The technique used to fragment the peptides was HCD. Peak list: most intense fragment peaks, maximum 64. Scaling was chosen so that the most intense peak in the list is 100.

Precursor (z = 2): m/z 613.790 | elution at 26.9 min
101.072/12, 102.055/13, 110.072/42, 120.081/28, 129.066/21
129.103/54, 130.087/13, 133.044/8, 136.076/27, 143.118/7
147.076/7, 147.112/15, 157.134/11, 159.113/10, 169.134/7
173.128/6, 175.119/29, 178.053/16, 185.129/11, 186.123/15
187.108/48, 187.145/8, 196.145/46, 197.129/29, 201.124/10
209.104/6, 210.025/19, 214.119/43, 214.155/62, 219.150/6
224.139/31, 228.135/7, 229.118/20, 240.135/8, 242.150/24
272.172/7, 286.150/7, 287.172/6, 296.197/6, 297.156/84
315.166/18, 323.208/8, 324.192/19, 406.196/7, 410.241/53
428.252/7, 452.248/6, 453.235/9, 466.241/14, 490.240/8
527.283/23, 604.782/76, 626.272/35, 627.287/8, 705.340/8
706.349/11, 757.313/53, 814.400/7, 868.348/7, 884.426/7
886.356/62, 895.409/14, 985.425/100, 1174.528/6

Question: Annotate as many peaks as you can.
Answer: 175.119 [y1 +R], 466.241 [y3 +YQ], 626.272 [y4 +C(+57.02)], 757.313 [y5 +M], 886.356 [y6 +E], 985.425 [y7 +V], 242.150 [b2 +QI], 286.150 [y2-NH3], 868.348 [y6-H2O], 224.139 [b2-H2O], 323.208 [b3-H2O], 324.192 [b3-NH3], 452.248 [b4-H2O], 453.235 [b4-NH3], 101.072 [a1], 214.155 [a2], 604.782 [parent-H2O 2+], 201.124 [int. VE-CO], 229.118 [int. VE], 102.055 [imm E], 133.044 [imm C(cam)], 136.076 [imm Y]

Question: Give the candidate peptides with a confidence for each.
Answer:
#1 QIVEMC(+57.02)YQR (confidence 0.99)

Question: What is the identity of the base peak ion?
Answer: m/z 985.425, ion y7, the last 7 residues (VEMCYQR), charge 1+.